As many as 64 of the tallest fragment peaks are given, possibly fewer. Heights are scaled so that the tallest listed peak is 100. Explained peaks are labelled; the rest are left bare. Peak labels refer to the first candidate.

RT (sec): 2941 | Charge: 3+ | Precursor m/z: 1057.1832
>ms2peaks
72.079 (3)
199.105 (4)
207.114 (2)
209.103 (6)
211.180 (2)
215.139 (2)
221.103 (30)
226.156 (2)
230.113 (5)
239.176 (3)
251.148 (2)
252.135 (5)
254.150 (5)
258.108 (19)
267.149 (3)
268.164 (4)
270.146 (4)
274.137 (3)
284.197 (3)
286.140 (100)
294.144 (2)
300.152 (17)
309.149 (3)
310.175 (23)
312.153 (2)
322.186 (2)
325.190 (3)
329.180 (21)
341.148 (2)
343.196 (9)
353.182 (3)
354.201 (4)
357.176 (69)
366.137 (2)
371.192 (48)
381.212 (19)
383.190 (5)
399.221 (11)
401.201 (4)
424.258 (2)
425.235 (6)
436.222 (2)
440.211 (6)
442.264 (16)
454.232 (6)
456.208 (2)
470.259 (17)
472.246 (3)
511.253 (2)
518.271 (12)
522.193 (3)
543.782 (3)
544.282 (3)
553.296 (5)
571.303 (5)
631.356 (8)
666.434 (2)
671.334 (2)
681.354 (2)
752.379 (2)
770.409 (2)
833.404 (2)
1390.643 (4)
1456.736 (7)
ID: unknown

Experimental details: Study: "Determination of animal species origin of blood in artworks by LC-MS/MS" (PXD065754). Experimental condition: extract: tryptic peptide digest. Enzyme: trypsin. The instrument used was timsTOF HT.